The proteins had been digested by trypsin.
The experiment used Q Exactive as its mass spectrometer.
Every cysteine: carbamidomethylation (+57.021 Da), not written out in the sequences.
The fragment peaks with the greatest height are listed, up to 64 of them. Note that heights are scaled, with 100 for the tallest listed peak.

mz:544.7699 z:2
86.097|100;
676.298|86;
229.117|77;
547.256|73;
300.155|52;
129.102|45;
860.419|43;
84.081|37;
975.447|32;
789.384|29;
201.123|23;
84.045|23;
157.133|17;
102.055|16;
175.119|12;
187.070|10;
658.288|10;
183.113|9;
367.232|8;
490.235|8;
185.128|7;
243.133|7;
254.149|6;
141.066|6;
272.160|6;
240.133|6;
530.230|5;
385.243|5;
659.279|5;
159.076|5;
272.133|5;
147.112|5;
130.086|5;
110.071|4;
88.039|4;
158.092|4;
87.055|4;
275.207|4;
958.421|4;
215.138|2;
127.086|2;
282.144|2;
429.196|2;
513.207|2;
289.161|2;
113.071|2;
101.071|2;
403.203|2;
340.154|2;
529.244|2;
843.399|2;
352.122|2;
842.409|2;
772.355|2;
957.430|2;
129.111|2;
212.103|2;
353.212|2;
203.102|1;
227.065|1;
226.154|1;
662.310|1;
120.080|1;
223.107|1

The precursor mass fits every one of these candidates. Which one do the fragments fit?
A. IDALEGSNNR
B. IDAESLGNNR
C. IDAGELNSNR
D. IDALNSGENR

It's A: IDALEGSNNR.

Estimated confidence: very strong
Peak assignments: 84.045 is imm E-H2O; 86.097 is imm L/I; 87.055 is imm N; 88.039 is imm D; 102.055 is imm E; 129.111 is imm R; 157.133 is internal AL-CO; 158.092 is y1-NH3; 159.076 is internal DA-CO; 175.119 is y1; 185.128 is internal AL; 187.070 is internal DA; 201.123 is a2; 215.138 is internal LE-CO; 229.117 is b2; 243.133 is internal LE; 272.133 is y2-NH3; 272.160 is a3; 282.144 is b3-H2O; 289.161 is y2; 300.155 is b3; 403.203 is y3; 429.196 is internal DALE; 490.235 is y4; 529.244 is y5-H2O; 530.230 is y5-NH3; 547.256 is y5; 658.288 is y6-H2O; 676.298 is y6; 772.355 is y7-NH3; 789.384 is y7; 842.409 is y8-H2O; 843.399 is y8-NH3; 860.419 is y8; 957.430 is y9-H2O; 958.421 is y9-NH3; 975.447 is y9